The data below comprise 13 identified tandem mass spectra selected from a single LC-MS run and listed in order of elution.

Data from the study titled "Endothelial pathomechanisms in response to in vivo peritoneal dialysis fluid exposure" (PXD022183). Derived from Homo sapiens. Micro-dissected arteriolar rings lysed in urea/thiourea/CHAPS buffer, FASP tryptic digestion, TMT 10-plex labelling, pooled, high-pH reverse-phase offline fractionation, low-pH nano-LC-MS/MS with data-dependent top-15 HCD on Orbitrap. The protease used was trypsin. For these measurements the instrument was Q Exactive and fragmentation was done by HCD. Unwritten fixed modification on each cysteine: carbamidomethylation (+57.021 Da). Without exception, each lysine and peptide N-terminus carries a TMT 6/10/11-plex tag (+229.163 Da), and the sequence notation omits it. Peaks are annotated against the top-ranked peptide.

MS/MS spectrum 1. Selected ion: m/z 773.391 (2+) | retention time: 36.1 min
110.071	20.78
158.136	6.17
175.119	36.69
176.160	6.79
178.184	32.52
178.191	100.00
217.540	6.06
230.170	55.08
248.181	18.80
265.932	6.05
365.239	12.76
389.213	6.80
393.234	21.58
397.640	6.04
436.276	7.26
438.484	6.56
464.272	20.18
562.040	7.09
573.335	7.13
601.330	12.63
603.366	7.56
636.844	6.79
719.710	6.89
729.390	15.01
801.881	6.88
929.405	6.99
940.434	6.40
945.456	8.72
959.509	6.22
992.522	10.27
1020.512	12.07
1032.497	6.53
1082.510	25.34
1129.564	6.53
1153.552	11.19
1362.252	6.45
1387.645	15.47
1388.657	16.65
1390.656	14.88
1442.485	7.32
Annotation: y1 = 175.12 | y3 = 389.21 | y8 = 945.46 | y9 = 1082.51 | y10 = 1153.55 | b1 = 393.23 | b2 = 464.27 | b3 = 601.33 | b4 = 729.39 | b7 = 1020.51 | a1 = 365.24 | a2 = 436.28 | a3 = 573.34 | a7 = 992.52 | H immonium = 110.07 | tag ion = 230.17
Peptide call: YAHQSGFHVDR
How sure: confident, 99%
Mods: only the fixed ones | Formula: C66[13C]4H101N20[15N]O19 | Calculated monoisotopic mass: 1544.7687 Da

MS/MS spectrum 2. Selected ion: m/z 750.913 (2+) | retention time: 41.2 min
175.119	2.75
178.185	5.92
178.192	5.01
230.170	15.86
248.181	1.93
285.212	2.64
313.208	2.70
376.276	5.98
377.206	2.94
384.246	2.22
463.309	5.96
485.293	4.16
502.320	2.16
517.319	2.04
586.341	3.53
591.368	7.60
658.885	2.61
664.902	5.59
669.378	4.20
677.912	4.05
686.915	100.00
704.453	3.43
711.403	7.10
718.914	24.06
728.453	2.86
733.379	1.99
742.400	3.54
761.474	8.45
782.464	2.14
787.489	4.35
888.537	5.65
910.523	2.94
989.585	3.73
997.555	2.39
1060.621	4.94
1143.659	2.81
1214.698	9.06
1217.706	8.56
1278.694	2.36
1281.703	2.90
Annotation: y1 = 376.28 | y2 = 463.31 | y3 = 591.37 | y4 = 704.45 | b1 = 377.21 | y5-64 = 787.49 | y6-64 = 888.54 | y7-64 = 989.59 | y8-64 = 1060.62 | b2-64 = 384.25 | b3-64 = 485.29 | b4-64 = 586.34 | b5-64 = 733.38 | prec-64^2 = 718.91 | prec-17^2 = 742.40 | tag ion = 230.17
Peptide call: M(+15.99)ATTM(+15.99)IQSK
How sure: fairly confident, 90%
Mods: oxidation on M1 and oxidation on M5 | Formula: C57[13C]8H115N13[15N]2O20S2 | Calculated monoisotopic mass: 1499.8093 Da

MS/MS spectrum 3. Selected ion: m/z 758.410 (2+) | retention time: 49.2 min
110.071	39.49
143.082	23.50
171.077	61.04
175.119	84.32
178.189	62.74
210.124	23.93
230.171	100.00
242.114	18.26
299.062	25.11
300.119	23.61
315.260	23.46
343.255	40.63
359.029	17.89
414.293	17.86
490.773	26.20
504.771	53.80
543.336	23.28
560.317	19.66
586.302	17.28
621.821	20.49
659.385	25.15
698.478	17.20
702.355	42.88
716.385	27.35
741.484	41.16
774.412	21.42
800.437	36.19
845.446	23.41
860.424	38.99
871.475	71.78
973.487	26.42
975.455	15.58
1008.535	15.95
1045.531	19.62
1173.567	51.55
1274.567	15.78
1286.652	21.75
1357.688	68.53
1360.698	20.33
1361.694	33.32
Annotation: y1 = 175.12 | y6 = 716.39 | y8 = 973.49 | y10 = 1173.57 | b1 = 343.26 | b2 = 414.29 | b3 = 543.34 | b5 = 800.44 | b6 = 871.48 | b7 = 1008.54 | b7^2 = 504.77 | b8^2 = 586.30 | b9^2 = 621.82 | a1 = 315.26 | H immonium = 110.07 | tag ion = 230.17
Peptide call: LAEQEAHYAVR
How sure: confident, 99%
Mods: only the fixed ones | Formula: C64[13C]4H107N18[15N]O20 | Calculated monoisotopic mass: 1514.8044 Da

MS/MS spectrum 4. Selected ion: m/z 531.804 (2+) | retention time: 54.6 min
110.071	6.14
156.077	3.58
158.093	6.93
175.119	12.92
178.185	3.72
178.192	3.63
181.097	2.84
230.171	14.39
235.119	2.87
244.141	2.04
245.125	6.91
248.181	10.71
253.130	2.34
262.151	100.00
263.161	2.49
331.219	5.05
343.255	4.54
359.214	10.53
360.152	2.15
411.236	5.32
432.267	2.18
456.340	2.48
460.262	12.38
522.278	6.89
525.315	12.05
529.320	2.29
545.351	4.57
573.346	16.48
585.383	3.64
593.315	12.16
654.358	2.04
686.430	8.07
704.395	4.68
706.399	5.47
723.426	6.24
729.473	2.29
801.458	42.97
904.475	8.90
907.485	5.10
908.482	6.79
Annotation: y1 = 175.12 | y2 = 262.15 | y6 = 704.40 | b1 = 359.21 | b2 = 460.26 | b3 = 573.35 | b4 = 686.43 | b5 = 801.46 | y1-17 = 158.09 | y2-18 = 244.14 | y2-17 = 245.13 | y3-17 = 360.15 | a1 = 331.22 | a2 = 432.27 | a3 = 545.35 | tag ion = 230.17
Peptide call: ETLLDSR
How sure: confident, 99%
Mods: only the fixed ones | Formula: C42[13C]4H80N11[15N]O16 | Calculated monoisotopic mass: 1061.5920 Da

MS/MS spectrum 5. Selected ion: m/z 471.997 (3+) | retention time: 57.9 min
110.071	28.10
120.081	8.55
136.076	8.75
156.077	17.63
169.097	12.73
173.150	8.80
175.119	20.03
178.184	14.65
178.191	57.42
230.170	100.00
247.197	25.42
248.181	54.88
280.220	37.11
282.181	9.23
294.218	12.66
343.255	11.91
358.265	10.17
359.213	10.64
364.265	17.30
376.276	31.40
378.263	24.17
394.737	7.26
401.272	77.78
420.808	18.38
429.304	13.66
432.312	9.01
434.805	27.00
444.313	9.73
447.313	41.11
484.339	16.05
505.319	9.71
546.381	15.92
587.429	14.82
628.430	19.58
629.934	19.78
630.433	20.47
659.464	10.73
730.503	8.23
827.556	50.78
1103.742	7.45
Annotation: y1 = 376.28 | y2 = 447.31 | y3 = 546.38 | y4 = 659.46 | y5 = 730.50 | y6 = 827.56 | b1 = 587.43 | b1^2 = 294.22 | b3^2 = 378.26 | b4^2 = 434.81 | b5^2 = 484.34 | y1-18 = 358.27 | y2-18 = 429.30 | int PAL = 282.18 | tag ion = 230.17
Peptide call: KPALVAK
How sure: confident, 99%
Mods: only the fixed ones | Formula: C58[13C]12H123N12[15N]3O14 | Calculated monoisotopic mass: 1412.9688 Da

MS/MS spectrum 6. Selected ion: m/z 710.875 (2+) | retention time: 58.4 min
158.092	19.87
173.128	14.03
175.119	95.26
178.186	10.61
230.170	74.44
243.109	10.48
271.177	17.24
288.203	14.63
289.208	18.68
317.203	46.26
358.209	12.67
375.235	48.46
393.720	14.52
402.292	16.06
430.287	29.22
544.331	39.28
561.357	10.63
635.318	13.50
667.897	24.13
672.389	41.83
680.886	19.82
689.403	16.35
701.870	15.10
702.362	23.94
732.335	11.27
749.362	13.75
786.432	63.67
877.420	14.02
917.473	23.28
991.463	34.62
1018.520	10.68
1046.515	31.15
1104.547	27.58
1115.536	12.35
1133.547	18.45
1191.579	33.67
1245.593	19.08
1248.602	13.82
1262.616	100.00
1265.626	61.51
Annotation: y1 = 175.12 | y2 = 288.20 | y3 = 375.24 | y5 = 635.32 | y6 = 749.36 | y7 = 877.42 | y8 = 991.46 | y9 = 1104.55 | b1 = 317.20 | b2 = 430.29 | b3 = 544.33 | b4 = 672.39 | b5 = 786.43 | b6 = 917.47 | b7 = 1046.52 | b8 = 1133.55 | y1-17 = 158.09 | y2-17 = 271.18 | y3-17 = 358.21 | y6-17 = 732.34 | b8-18 = 1115.54 | a1 = 289.21 | a2 = 402.29 | a7 = 1018.52 | prec-18^2 = 701.87 | prec-17^2 = 702.36 | int NQ = 243.11 | tag ion = 230.17
Peptide call: SLNQNMESLR
How sure: confident, 99%
Mods: only the fixed ones | Formula: C55[13C]4H102N17[15N]O20S | Calculated monoisotopic mass: 1419.7343 Da

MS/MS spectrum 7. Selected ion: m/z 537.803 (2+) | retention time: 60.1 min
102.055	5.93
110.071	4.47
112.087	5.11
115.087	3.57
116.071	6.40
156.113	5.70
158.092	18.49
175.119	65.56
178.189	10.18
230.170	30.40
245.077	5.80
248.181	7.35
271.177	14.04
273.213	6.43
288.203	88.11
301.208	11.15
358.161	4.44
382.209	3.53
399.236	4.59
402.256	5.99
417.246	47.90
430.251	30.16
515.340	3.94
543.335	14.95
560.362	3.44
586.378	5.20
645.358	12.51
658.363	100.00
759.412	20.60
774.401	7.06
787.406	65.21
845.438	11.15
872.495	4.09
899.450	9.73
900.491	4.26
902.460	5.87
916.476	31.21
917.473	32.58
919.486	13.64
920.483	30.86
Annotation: y1 = 175.12 | y2 = 288.20 | y3 = 417.25 | y5 = 645.36 | y6 = 774.40 | b1 = 301.21 | b2 = 430.25 | b3 = 543.34 | b4 = 658.36 | b5 = 787.41 | b6 = 900.49 | y1-17 = 158.09 | y2-17 = 271.18 | y3-18 = 399.24 | a1 = 273.21 | a2 = 402.26 | a3 = 515.34 | a5 = 759.41 | a6 = 872.50 | int DE = 245.08 | int ELD = 358.16 | E immonium = 102.06 | R-17 immonium = 112.09 | tag ion = 230.17
Peptide call: AELDELR
How sure: confident, 99%
Mods: only the fixed ones | Formula: C43[13C]4H80N11[15N]O16 | Calculated monoisotopic mass: 1073.5920 Da

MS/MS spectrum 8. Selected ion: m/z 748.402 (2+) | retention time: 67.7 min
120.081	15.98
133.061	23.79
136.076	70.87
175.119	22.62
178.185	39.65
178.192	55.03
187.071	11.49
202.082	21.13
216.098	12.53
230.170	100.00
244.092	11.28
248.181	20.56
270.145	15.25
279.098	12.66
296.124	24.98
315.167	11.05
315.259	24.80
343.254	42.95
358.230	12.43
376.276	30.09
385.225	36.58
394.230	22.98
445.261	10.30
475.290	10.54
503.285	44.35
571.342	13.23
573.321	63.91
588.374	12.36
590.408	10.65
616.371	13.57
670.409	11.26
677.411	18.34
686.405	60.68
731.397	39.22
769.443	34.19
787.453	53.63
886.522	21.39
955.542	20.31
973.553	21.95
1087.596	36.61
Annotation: y1 = 133.06 | y2 = 296.12 | b1 = 358.23 | b2 = 445.26 | b3 = 573.32 | b4 = 686.41 | b5 = 787.45 | b6 = 886.52 | b7 = 973.55 | b8 = 1087.60 | y2-17 = 279.10 | b5-18 = 769.44 | b7-18 = 955.54 | int SN = 202.08 | int SQ = 216.10 | int SNI = 315.17 | Y immonium = 136.08 | tag ion = 230.17
Peptide call: QSQITVSNIYN
How sure: confident, 99%
Mods: only the fixed ones | Formula: C62[13C]4H107N16[15N]O22 | Calculated monoisotopic mass: 1494.7881 Da

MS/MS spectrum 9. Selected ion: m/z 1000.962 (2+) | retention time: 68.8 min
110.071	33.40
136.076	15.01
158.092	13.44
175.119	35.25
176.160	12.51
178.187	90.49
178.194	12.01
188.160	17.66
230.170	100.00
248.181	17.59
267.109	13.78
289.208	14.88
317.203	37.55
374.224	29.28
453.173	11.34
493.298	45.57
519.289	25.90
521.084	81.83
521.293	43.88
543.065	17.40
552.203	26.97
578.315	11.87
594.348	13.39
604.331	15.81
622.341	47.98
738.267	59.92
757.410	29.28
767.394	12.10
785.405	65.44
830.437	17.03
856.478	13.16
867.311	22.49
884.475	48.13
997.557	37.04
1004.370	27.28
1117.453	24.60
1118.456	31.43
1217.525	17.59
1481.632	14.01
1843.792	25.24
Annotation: y1 = 175.12 | y4 = 552.20 | y6 = 738.27 | y7 = 867.31 | y8 = 1004.37 | y9 = 1117.45 | b1 = 317.20 | b2 = 374.22 | b3 = 521.29 | b4 = 622.34 | b5 = 785.41 | b6 = 884.48 | b7 = 997.56 | y1-17 = 158.09 | b4-18 = 604.33 | b5-18 = 767.39 | a1 = 289.21 | a3 = 493.30 | a4 = 594.35 | a5 = 757.41 | a6 = 856.48 | int HE = 267.11 | int HEGE = 453.17 | H immonium = 110.07 | Y immonium = 136.08 | tag ion = 230.17 | y9+i = 1118.46
Peptide call: SGFTYVLHEGECCGR
How sure: confident, 99%
Mods: only the fixed ones | Formula: C82[13C]4H130N23[15N]O27S2 | Calculated monoisotopic mass: 1999.9083 Da

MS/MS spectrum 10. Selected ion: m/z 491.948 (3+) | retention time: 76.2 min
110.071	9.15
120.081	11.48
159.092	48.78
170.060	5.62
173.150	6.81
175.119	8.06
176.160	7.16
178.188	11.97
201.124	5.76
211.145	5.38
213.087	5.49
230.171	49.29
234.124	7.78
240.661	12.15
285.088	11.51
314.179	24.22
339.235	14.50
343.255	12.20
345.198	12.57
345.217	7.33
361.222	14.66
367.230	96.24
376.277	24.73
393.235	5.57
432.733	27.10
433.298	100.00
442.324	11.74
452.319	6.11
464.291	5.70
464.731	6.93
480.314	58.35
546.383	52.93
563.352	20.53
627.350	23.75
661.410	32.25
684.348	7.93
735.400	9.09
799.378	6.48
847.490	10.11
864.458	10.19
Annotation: y1 = 376.28 | y2 = 433.30 | y3 = 546.38 | y4 = 661.41 | y5 = 847.49 | b1 = 367.23 | b2 = 480.31 | b2^2 = 240.66 | b3 = 627.35 | b3^2 = 314.18 | b5^2 = 464.73 | b3-64 = 563.35 | b5-64 = 864.46 | a1 = 339.24 | a2 = 452.32 | H immonium = 110.07 | W immonium = 159.09 | tag ion = 230.17
Peptide call: HLM(+15.99)WDLGK
How sure: confident, 99%
Mods: oxidation on M3 | Formula: C62[13C]8H110N14[15N]2O16S | Calculated monoisotopic mass: 1472.8216 Da

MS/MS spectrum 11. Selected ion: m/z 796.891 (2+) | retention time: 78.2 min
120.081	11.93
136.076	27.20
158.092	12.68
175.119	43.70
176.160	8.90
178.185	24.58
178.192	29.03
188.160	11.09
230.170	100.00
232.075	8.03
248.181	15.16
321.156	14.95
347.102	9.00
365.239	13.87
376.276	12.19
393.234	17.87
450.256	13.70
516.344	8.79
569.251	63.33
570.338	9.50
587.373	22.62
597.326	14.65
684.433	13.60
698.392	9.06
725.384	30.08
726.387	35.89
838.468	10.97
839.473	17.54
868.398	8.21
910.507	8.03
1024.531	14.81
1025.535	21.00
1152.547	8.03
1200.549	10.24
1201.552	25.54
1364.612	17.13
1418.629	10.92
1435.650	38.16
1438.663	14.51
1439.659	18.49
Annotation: y1 = 175.12 | y4 = 569.25 | y7 = 868.40 | y10 = 1200.55 | b1 = 393.23 | b2 = 450.26 | b3 = 597.33 | b4 = 725.38 | b5 = 838.47 | b7 = 1024.53 | y1-17 = 158.09 | y2-17 = 321.16 | a1 = 365.24 | int ADC = 347.10 | F immonium = 120.08 | Y immonium = 136.08 | tag ion = 230.17
Peptide call: YGFQIADCAYR
How sure: confident, 99%
Mods: only the fixed ones | Formula: C69[13C]4H106N17[15N]O20S | Calculated monoisotopic mass: 1591.7656 Da

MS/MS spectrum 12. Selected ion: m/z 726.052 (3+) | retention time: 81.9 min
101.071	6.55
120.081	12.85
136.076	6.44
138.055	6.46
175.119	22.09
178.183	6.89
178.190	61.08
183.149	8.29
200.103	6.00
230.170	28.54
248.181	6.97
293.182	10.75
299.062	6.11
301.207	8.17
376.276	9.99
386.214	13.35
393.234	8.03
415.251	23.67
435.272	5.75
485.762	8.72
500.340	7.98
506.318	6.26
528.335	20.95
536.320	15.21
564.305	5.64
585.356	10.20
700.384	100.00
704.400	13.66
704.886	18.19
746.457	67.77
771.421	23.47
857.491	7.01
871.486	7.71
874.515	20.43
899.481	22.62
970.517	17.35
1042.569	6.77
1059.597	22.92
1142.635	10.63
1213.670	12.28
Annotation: y1 = 175.12 | y3 = 435.27 | y4 = 536.32 | y6 = 746.46 | y7 = 874.52 | y9 = 1059.60 | b1 = 301.21 | b2 = 415.25 | b3 = 528.34 | b4 = 585.36 | b5 = 700.38 | b6 = 771.42 | b7 = 899.48 | b8 = 970.52 | y7-17 = 857.49 | y9-17 = 1042.57 | y10-64 = 1142.64 | y11-64 = 1213.67 | a3 = 500.34 | a7 = 871.49 | int AQ = 200.10 | Q immonium = 101.07 | F immonium = 120.08 | tag ion = 230.17
Peptide call: ANIGDAQAM(+15.99)GQQPITFLR
How sure: confident, 99%
Mods: oxidation on M9 | Formula: C91[13C]4H155N26[15N]O29S | Calculated monoisotopic mass: 2175.1309 Da

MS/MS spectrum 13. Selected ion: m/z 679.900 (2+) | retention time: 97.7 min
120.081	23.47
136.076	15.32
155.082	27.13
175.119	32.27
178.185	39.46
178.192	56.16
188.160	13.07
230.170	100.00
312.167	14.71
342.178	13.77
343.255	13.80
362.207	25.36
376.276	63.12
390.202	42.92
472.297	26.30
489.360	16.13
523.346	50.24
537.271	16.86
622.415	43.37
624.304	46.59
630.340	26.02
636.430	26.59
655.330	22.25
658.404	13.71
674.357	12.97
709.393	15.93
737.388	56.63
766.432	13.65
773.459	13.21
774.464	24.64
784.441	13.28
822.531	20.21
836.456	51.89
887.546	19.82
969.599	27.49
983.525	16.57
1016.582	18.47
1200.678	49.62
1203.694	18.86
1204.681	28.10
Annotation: y1 = 376.28 | y2 = 523.35 | y3 = 622.42 | y5 = 822.53 | y6 = 969.60 | b1 = 390.20 | b2 = 537.27 | b3 = 624.30 | b4 = 737.39 | b5 = 836.46 | b6 = 983.53 | a1 = 362.21 | a4 = 709.39 | F immonium = 120.08 | tag ion = 230.17
Peptide call: CFSIVFK
How sure: confident, 99%
Mods: only the fixed ones | Formula: C59[13C]8H105N11[15N]2O14S | Calculated monoisotopic mass: 1357.7834 Da